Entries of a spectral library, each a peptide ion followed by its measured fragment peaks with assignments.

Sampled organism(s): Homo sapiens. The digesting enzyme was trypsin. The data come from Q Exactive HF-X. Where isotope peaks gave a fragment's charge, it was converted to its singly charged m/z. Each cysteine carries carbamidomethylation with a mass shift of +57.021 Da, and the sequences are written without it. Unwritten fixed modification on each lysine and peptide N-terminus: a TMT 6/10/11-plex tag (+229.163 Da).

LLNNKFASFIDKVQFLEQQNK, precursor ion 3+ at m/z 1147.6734
- 155.126;1
- 159.133;2
- 176.160;3
- 188.160;2
- 213.257;2
- 230.170;28 "cleaved tag"
- 313.243;1
- 315.259;2 "a1+"
- 343.254;6 "b1+"
- 376.275;5 "y1+"
- 456.337;4 "b2+"
- 490.319;5 "y2+"
- 570.381;2 "b3+"
- 618.377;4 "y3+"
- 684.424;1 "b4+"
- 729.409;2 "y4-NH3+"
- 746.436;5 "y4+"
- 862.007;2
- 875.479;6 "y5+"
- 988.563;5 "y6+"
- 1041.683;3 "b5+"
- 1135.632;5 "y7+"
- 1188.754;3 "b6+"
- 1246.664;2 "y8-NH3+"
- 1259.787;4 "b7+"
- 1263.690;6 "y8+"
- 1346.822;2 "b8+"
- 1362.758;3 "y9+"
- 1465.895;1 "a9+"
- 1493.884;3 "b9+"
- 1542.381;1
- 1561.883;4
- 1564.878;1
- 1606.422;2
- 1702.993;1 "y10-NH3+"
- 1720.013;22 "y10+"
- 1722.001;10 "b11+"
- 1835.042;2 "y11+"
- 2051.261;3 "a12+"
- 2079.258;8 "b12+"
- 2150.325;3 "a13+"
- 2178.330;7 "b13+"
- 2182.223;2 "y14+"
- 2253.266;1 "y15+"
- 2278.391;2 "a14+"
- 2306.385;8 "b14+"
- 2400.337;1 "y16+"
- 2425.466;3 "a15+"
- 2453.451;4 "b15+"
- 2566.534;3 "b16+"
- 2695.579;4 "b17+"
- 2823.634;3 "b18+"
- 2870.628;1
- 2951.702;2 "b19+"
- 2985.688;3 "y19+"
- 3065.729;3 "b20+"
- 3098.763;4 "y20+"
- 3248.833;2
- 3265.857;12
- 3282.881;36
- 3286.883;7
- 3422.984;23
- 3441.008;100 "p+"
Confidence in the match: confident, 99%

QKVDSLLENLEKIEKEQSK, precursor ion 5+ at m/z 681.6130
- 120.081;4
- 136.076;2
- 175.119;3
- 230.170;10 "cleaved tag"
- 376.276;2 "y1+"
- 433.297;2
- 571.340;5
- 613.315;2
- 661.320;5
- 668.975;14
- 669.175;13
- 669.376;7
- 678.172;6
- 759.507;5
- 843.460;1
- 888.548;11
- 904.541;1
- 929.582;14 "b4+"
- 1016.616;3 "b5+"
- 1030.268;3
- 1077.668;2 "y5+"
- 1101.704;2 "a6+"
- 1129.698;3 "b6+"
- 1164.614;2
- 1206.709;1 "y6+"
- 1242.782;3 "b7+"
- 1319.796;2 "y7+"
- 1371.829;3 "b8+"
- 1485.873;3 "b9+"
- 1677.054;3 "y8+"
- 1806.095;2 "y9+"
- 2085.251;2 "b12+"
- 2114.186;3
- 2271.313;10
- 2275.345;2 "y13+"
- 2287.303;2
- 2320.339;2
- 2453.308;2
- 2475.468;11 "y15+"
- 2498.334;2
- 2515.373;3
- 2531.375;2
- 2581.348;1
- 2591.488;2
- 2614.448;4
- 2710.269;3
- 2727.533;3
- 3046.812;3 "y18+"
- 3088.579;2
- 3089.790;7
- 3093.805;6
- 3165.695;2
- 3168.698;1
- 3174.674;1
- 3174.874;6
- 3181.725;9
- 3184.725;6
- 3228.702;6
- 3230.900;12
- 3231.705;5
- 3245.709;7
- 3246.915;100
- 3249.714;4
- 4128.074;2
Confidence in the match: confident, 99%

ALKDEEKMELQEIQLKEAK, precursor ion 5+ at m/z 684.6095
- 101.071;1 "imm Q"
- 110.071;4
- 159.133;1
- 175.119;2
- 176.160;2
- 213.093;1
- 230.170;12 "cleaved tag"
- 248.181;3
- 376.275;4 "y1+"
- 447.313;3 "y2+"
- 458.281;3
- 529.345;3
- 571.365;4
- 576.356;4 "y3+"
- 628.414;2
- 681.207;4 "p-NH3^5"
- 681.607;2
- 886.575;7 "b4+"
- 901.509;2
- 933.612;3 "y4+"
- 950.536;3
- 1015.618;2 "b5+"
- 1046.696;3 "y5+"
- 1132.679;2
- 1160.675;4
- 1174.755;5 "y6+"
- 1187.668;1
- 1287.840;4 "y7+"
- 1297.734;2
- 1360.805;4
- 1416.882;3 "y8+"
- 1501.918;1 "b7+"
- 1544.945;2 "y9+"
- 1604.874;1
- 1658.025;3 "y10+"
- 1734.011;1 "a9+"
- 1762.002;10 "b9+"
- 1787.068;1 "y11+"
- 1847.090;1 "a10+"
- 1875.088;2 "b10+"
- 1974.054;2
- 1975.151;2 "a11+"
- 2003.146;6 "b11+"
- 2052.614;36
- 2104.193;2 "a12+"
- 2132.187;16 "b12+"
- 2216.162;7
- 2245.271;5 "b13+"
- 2373.330;5 "b14+"
- 2517.272;4
- 2533.450;4 "y15+"
- 2662.321;1
- 2735.218;65
- 2737.620;4
- 2972.713;3 "b17+"
- 3031.727;4
- 3085.741;4
- 3102.764;20
- 3109.785;3
- 3118.814;2 "y18+"
- 3189.858;8
- 3243.874;13
- 3260.891;100
- 3289.887;1
Confidence in the match: confident, 99%

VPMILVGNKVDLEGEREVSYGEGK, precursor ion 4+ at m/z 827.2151
- 101.071;1
- 110.071;8
- 120.081;2
- 136.076;5 "imm Y"
- 156.123;1
- 159.092;2
- 173.150;3
- 175.119;4
- 176.160;2
- 188.160;2
- 201.106;3 "int(PM-CO)"
- 213.109;3
- 229.101;5 "int(PM)"
- 230.170;38 "cleaved tag"
- 248.181;4
- 301.244;19 "a1+"
- 329.239;27 "b1+"
- 342.185;6 "int(PMI)"
- 376.276;4 "y1+"
- 433.298;5 "y2+"
- 455.269;2 "int(PMIL)"
- 473.329;6
- 557.331;2 "b3+"
- 590.317;2
- 619.361;3 "y4+"
- 651.311;2
- 670.416;3 "b4+"
- 699.497;2
- 782.424;2 "y5+"
- 783.500;3 "b5+"
- 869.455;3 "y6+"
- 968.525;2 "y7+"
- 1102.536;1
- 1239.723;1
- 1253.670;3 "y9+"
- 1296.750;2
- 1410.892;2 "b9+"
- 1432.858;2
- 1439.733;9 "y11+"
- 1509.957;1 "b10+"
- 1590.816;6
- 1624.991;6 "b11+"
- 1681.860;17 "y13+"
- 1797.890;2
- 1867.111;2 "b13+"
- 1895.955;3 "y15+"
- 2322.351;6
- 2326.358;2
- 2424.281;12 "y18+"
- 2463.455;3
- 2523.341;5 "y19+"
- 2636.433;5 "y20+"
- 2750.515;3
- 2821.481;17
- 2881.552;2
- 2960.590;4 "y23-NH3+"
- 2977.608;55 "y23+"
- 2995.572;2
- 3077.681;3
- 3131.690;2
- 3148.715;17
- 3151.721;12
- 3288.825;5
- 3305.838;100 "p+"
Confidence in the match: confident, 99%

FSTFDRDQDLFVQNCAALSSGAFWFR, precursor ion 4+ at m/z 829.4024
- 101.071;6 "imm Q"
- 120.081;18 "imm F"
- 133.043;6 "imm C(cam)"
- 136.076;4
- 159.092;8 "imm W"
- 175.119;10 "y1+"
- 184.072;3
- 226.082;4
- 228.134;4 "int(VQ)"
- 230.170;17 "cleaved tag"
- 243.109;5 "int(QN)"
- 275.081;4 "int(NC)"
- 305.160;6 "y2-NH3+"
- 312.130;4
- 322.187;5 "y2+"
- 376.276;9
- 377.238;4 "b1+"
- 475.344;5
- 477.323;4
- 508.267;4 "y3+"
- 606.366;4
- 655.335;6 "y4+"
- 719.451;7
- 726.369;5 "y5+"
- 783.394;15 "y6+"
- 827.410;4 "b5+"
- 870.426;17 "y7+"
- 940.509;3
- 957.458;37 "y8+"
- 968.426;4
- 1070.540;15 "y9+"
- 1098.540;4 "b7+"
- 1141.579;15 "y10+"
- 1212.616;7 "y11+"
- 1267.746;7
- 1341.628;51 "b9+"
- 1366.816;6
- 1413.837;4
- 1454.712;42 "b10+"
- 1494.872;14
- 1512.898;4
- 1573.784;16 "a11+"
- 1601.780;100 "b11+"
- 1641.941;12
- 1672.854;10 "a12+"
- 1700.849;58 "b12+"
- 1717.877;4
- 1755.027;6
- 1800.912;5 "a13+"
- 1828.907;34 "b13+"
- 1884.070;9
- 1925.932;3 "b14-NH3+"
- 1942.950;20 "b14+"
- 2011.970;8
- 2012.126;3
- 2074.986;5 "a15+"
- 2102.982;17 "b15+"
- 2171.288;5
- 2174.017;5 "b16+"
- 2245.054;4 "b17+"
- 2253.226;5
- 2330.294;4
- 2485.413;21
- 2611.489;5
Confidence in the match: confident, 99%